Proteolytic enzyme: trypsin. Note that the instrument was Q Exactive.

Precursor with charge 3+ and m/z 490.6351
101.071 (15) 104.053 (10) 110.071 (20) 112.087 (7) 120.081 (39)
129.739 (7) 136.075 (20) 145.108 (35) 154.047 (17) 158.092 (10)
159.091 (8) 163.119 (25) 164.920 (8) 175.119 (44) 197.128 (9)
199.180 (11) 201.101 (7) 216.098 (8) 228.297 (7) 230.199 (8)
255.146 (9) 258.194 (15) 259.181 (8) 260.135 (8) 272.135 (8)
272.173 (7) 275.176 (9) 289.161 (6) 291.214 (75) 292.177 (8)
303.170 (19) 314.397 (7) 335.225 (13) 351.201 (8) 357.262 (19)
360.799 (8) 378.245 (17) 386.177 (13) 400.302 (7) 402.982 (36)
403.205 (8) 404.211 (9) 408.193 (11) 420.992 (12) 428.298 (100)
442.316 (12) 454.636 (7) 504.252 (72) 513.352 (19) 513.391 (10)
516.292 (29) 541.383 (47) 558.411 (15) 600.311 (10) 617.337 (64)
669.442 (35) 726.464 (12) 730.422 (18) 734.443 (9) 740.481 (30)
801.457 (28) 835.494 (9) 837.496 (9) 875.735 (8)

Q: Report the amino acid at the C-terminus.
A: R (arginine).

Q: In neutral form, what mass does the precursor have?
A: Result 1468.883 Da; calc: (m/z − 1.00728) × 3.

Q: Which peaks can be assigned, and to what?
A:
101.071 → immonium Q
112.087 → immonium R-NH3
145.108 → cleaved tag
158.092 → y1-NH3
175.119 → y1
216.098 → internal TN
230.199 → a1
258.194 → b1
272.135 → y2-NH3
289.161 → y2
357.262 → b2
386.177 → y3-NH3
400.302 → a3
403.205 → y3
428.298 → b3
504.252 → y4
513.391 → a4
541.383 → b4
600.311 → y5-NH3
617.337 → y5
669.442 → b5
730.422 → y6
740.481 → b6
801.457 → y7

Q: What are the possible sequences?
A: (+144.10)-LVALQALLTNNR, 99%